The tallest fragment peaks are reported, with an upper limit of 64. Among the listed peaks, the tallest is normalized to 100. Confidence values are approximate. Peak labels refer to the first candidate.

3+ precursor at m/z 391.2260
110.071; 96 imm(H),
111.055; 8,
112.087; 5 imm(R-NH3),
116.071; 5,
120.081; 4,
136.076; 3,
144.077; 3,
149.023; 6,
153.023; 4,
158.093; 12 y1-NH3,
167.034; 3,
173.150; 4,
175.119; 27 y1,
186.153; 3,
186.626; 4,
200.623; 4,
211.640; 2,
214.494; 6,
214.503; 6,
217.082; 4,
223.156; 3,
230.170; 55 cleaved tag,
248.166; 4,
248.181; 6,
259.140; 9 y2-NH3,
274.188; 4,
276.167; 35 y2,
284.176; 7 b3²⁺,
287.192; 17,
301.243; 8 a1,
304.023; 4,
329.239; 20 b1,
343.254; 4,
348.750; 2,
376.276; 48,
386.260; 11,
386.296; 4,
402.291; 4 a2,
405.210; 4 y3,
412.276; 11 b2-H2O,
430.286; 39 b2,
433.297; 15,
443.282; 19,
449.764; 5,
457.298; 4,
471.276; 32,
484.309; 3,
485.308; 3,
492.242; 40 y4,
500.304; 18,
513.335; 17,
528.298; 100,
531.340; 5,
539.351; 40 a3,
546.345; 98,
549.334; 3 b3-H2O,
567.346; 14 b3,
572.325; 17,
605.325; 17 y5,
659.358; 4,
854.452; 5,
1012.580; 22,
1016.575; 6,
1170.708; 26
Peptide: [TMT6plex]-VTHLSETR (confidence 99%)
Formula: C47[13C]4H87N14[15N]O16; Calculated mass: 1170.6560 Da; Precursor mass error: +0.2 ppm; Share of listed intensity explained: 44%; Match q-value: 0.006; Neutral mass: 1170.656 Da

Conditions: The biological source of the sample is Homo sapiens. Recorded for this sample: material: esophageal biopsy; multiplexed: Barrett's esophagus, paired adjacent normal and non-Barrett's control biopsies. Digested with trypsin. The mass spectrometer used for acquisition was Q Exactive HF-X. Fragments with a clear isotope pattern were recalculated as singly charged ions.